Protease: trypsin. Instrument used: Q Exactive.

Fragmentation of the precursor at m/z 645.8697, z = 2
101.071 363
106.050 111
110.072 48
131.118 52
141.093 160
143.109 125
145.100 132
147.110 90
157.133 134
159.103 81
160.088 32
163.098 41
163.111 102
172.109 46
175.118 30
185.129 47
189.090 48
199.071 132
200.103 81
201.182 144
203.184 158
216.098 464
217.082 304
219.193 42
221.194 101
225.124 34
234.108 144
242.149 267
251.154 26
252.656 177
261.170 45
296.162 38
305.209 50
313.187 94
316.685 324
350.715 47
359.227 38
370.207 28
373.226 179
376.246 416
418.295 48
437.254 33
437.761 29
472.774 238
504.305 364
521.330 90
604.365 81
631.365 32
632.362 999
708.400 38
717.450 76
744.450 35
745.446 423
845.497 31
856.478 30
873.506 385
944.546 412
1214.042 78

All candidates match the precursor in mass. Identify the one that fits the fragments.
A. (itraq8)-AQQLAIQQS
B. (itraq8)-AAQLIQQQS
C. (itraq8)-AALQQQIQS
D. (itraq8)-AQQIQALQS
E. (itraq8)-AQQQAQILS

D, namely (itraq8)-AQQIQALQS. b and y ions with a match: 6 for A, 3 for B, 4 for C, 8 for D and 4 for E.

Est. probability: 99%
Identified fragments:
106.05: y1
234.11: y2
376.25: b1
504.31: b2
632.36: b3
745.45: b4
873.51: b5
944.55: b6
216.10: y2-H2O
217.08: y2-NH3
856.48: b5-NH3
604.37: a3
717.45: a4
157.13: internal AL-CO
172.11: internal QA-CO
185.13: internal AL
200.10: internal QA
242.15: internal QI
313.19: internal IQA
370.21: internal QQI
101.07: imm Q
305.21: whole tag